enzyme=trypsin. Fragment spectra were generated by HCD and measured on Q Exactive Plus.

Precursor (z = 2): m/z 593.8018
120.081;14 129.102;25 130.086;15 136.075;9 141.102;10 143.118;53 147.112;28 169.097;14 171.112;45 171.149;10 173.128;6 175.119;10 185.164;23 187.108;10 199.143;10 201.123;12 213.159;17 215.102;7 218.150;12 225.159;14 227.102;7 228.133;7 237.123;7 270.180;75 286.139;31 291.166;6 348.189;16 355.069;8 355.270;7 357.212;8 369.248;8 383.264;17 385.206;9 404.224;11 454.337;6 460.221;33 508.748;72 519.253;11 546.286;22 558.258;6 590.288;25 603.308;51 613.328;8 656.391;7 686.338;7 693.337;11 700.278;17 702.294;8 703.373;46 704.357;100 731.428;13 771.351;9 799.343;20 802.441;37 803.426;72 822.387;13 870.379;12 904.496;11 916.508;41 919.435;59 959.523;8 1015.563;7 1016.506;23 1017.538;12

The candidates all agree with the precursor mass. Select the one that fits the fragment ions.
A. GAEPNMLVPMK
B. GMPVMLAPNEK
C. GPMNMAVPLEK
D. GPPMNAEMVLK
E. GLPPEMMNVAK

Answer: E

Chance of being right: 0.99
Assigned peaks:
y_9^2 508.748
y_8 919.435
a_2 143.118
b_2 171.112
y_8^2 460.221
y_1 147.112
y_1-H2O 129.102
internal PPEMMN 700.278
y_1-NH3 130.086
y_7 822.387
y_2-NH3 201.123
y_2 218.150
b_8 870.379
y_6 693.337
internal PEMMNV 702.294